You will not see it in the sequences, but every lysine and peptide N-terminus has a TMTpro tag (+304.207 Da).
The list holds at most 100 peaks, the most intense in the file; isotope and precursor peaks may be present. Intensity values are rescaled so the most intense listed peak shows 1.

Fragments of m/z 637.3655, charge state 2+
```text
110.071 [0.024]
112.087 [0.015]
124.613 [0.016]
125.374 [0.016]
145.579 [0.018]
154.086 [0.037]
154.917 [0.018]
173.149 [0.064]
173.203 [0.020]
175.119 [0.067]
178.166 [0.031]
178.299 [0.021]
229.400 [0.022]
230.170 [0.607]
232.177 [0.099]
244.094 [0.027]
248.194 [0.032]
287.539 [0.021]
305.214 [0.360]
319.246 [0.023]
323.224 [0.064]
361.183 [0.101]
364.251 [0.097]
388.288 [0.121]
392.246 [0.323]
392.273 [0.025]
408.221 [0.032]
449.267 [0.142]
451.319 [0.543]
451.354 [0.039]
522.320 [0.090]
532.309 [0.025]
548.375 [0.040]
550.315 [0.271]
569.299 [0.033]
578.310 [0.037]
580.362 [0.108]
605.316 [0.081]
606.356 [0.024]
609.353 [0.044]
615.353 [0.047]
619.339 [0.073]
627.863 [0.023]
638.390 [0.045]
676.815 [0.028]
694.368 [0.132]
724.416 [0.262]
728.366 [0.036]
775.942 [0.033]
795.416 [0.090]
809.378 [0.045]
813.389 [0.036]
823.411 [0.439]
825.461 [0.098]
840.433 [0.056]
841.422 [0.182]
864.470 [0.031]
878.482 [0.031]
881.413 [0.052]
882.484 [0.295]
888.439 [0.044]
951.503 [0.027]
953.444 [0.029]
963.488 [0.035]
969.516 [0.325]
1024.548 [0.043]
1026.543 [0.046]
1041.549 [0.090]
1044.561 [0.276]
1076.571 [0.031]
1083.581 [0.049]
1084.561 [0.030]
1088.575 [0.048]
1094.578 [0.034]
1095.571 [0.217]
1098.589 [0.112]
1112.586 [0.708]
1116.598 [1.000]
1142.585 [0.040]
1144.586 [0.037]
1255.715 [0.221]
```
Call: SGTSGEK
Probability correct: 95%
Runners-up: n/a
Modifications: only the fixed ones
Formula: C41[13C]14H94N10[15N]4O19
Backbone bonds with an ion: 5 of 6
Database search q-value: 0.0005
Taxon: Mus musculus
Precursor neutral mass: 1272.716 Da
Assigned peaks: 305.214 [cleaved tag], 364.251 [a_1], 392.246 [b_1], 449.267 [b_2], 451.319 [y_1], 522.320 [a_3], 532.309 [b_3-H2O], 550.315 [b_3], 580.362 [y_2], 619.339 [b_4-H2O], 694.368 [b_5], 724.416 [y_4], 795.416 [a_6], 823.411 [b_6], 825.461 [y_5], 864.470 [y_6-H2O], 882.484 [y_6]

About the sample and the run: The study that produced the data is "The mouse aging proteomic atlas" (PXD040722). The sample was obtained from Mus musculus. Recorded for this sample: strain: C57BL/6J; genotype: wild type; mixed in run: ages 6, 15, 24 and 30 months. The digesting enzyme was trypsin. Spectra from Orbitrap Fusion Lumos.